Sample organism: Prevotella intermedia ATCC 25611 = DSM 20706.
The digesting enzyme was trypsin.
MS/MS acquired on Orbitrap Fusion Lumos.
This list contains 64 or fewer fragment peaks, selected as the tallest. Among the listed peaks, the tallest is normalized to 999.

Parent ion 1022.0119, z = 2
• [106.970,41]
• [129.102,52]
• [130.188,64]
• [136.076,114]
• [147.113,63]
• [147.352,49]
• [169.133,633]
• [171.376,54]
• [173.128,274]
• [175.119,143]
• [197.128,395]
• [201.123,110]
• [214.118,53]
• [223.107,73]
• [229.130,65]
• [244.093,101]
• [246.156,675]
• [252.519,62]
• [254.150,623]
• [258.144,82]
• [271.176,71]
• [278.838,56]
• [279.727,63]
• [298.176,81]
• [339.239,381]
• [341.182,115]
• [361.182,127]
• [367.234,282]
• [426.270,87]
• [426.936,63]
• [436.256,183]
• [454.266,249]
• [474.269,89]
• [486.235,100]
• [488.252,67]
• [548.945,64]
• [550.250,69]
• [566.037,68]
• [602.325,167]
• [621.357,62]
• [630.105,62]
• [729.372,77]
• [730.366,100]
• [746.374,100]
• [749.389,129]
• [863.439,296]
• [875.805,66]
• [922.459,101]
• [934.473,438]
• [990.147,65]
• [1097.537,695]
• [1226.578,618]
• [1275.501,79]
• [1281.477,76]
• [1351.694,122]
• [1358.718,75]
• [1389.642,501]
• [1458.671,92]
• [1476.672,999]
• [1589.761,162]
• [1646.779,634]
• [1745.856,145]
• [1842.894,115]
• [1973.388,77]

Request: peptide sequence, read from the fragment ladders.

The precursor's neutral mass is 2042.009 Da, given m/z 1022.0119 and charge 2+.

y ions: C-terminus first, starting mass water plus a proton (19.018):
y1 175.119: +156.101 = R
y2 246.156: +71.037 = A
y3 361.182: +115.026 = D
y4 474.269: +113.087 = L/I
y5 602.325: +128.056 = Q
y6 749.389: +147.064 = F
y7 863.439: +114.050 = N
y8 934.473: +71.034 = A
y9 1097.537: +163.064 = Y
y10 1226.578: +129.041 = E
y11 1389.642: +163.064 = Y
y12 1476.672: +87.030 = S
y13 1589.761: +113.089 = L/I
y14 1646.779: +57.018 = G
y15 1745.856: +99.077 = V
y16 1842.894: +97.038 = P
Mass difference, last y ion to MH+: 200.12 = a mass that would fit L/I + S, or T + V

Beginning at a proton (1.007), read the b ions from the N-terminus:
b2 201.123: +200.116 = a mass that would fit L/I + S, or T + V
b3 298.176: +97.053 = P
b(n) 454.266: +156.090 = a mass that would fit R, or G + V

Putting the steps together: {200.116}PVGLSYEYANFQLDAR. This is not a full sequence. L is written for L/I.

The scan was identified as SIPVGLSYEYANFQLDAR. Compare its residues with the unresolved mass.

The gap of 200.116 is SI, calculated 200.116.
Peptide mass: 2042.011 Da (calculated).

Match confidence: confident, 99%
Peak labels: imm. Y at 136.076, int PV-CO at 169.133, a2 at 173.128, y1 at 175.119, int PV at 197.128, b2 at 201.123, y2-NH3 at 229.130, y2 at 246.156, int PVG at 254.150, int GLS at 258.144, b3 at 298.176, y3 at 361.182, int IPVG at 367.234, a5 at 426.270, b5-H2O at 436.256, b5 at 454.266, y4 at 474.269, y5 at 602.325, y6 at 749.389, y7 at 863.439, y8 at 934.473, y9 at 1097.537, y10 at 1226.578, y11 at 1389.642, y12-H2O at 1458.671, y12 at 1476.672, y13 at 1589.761, y14 at 1646.779, y15 at 1745.856, y16 at 1842.894